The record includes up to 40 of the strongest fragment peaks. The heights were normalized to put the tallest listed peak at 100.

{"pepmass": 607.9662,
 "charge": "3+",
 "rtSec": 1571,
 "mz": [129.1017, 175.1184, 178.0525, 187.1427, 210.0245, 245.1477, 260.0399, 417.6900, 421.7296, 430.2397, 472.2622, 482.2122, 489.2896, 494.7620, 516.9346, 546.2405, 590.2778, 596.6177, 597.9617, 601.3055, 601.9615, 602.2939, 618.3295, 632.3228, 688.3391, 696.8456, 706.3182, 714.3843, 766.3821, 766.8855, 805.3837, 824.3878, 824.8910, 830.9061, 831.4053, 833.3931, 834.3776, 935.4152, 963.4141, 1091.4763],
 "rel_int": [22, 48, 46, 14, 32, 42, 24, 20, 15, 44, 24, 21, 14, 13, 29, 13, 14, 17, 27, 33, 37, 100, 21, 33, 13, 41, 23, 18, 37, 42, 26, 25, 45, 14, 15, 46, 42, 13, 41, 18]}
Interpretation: SE[+57.0215]REFQEQLESARR
Match confidence: tentative, 50%
Could also be: [+57.0215]-SEREFQEQLESARR [speculative, 15%]
Localization is not certain.
Measured neutral mass: 1820.877 Da
Peaks accounted for for the leading candidate: y1 at 175.1184, y4 at 489.2896, y4(2+) at 245.1477, y5 at 618.3295, y7(2+) at 430.2397, y8(2+) at 494.7620, y10(2+) at 632.3228, y11(2+) at 696.8456, y12(3+) at 516.9346, b5 at 706.3182, b6 at 834.3776, b6(2+) at 417.6900, b7 at 963.4141, b7(2+) at 482.2122, b8 at 1091.4763, b8(2+) at 546.2405, b13(2+) at 824.3878, y4-NH3 at 472.2622, y5-NH3 at 601.3055, y6-NH3 at 714.3843, y7-NH3(2+) at 421.7296, y11-NH3(2+) at 688.3391, y12-NH3(2+) at 766.3821, a7 at 935.4152, precursor-H2O(3+) at 601.9615, precursor-NH3(3+) at 602.2939, y12-NH3(2+) 13C at 766.8855, b13(2+) 13C at 824.8910

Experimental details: The origin of the sample is Mus musculus. Conditions of this sample: material: keratinocytes; genotype: Cre-inducible TurboID-MAP3K1 transgenic. Protease for the digest: trypsin. Fragmentation: HCD; instrument: Orbitrap Eclipse.